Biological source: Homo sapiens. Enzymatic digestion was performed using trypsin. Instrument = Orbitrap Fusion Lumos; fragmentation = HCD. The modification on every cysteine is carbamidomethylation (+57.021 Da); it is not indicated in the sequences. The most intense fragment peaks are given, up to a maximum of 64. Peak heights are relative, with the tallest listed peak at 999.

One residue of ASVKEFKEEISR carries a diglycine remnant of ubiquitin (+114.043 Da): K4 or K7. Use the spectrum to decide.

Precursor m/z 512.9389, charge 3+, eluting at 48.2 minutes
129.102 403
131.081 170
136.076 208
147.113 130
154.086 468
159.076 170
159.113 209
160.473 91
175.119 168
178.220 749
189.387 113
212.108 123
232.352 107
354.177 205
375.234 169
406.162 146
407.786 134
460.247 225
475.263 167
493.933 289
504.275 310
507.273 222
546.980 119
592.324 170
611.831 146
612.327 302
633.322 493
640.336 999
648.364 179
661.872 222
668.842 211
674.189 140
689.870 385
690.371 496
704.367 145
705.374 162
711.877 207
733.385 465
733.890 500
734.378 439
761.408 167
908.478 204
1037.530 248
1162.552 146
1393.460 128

K4 accounts for y6 at 761.408, y7 at 908.478 and y8 at 1037.530, which K7 cannot do. The site is K4, that is, ASVK[+114.0429]EFKEEISR.

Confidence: very high
Labelled peaks:
131.081 → a2
159.076 → b2
175.119 → y1
375.234 → y3
460.247 → y10(3+)
504.275 → y4
507.273 → precursor-NH3(3+)
633.322 → y5
640.336 → y9(2+)
689.870 → y10(2+)
690.371 → y10(2+) iso1
733.385 → y11(2+)
733.890 → y11(2+) iso1
761.408 → y6
908.478 → y7
1037.530 → y8
1162.552 → b9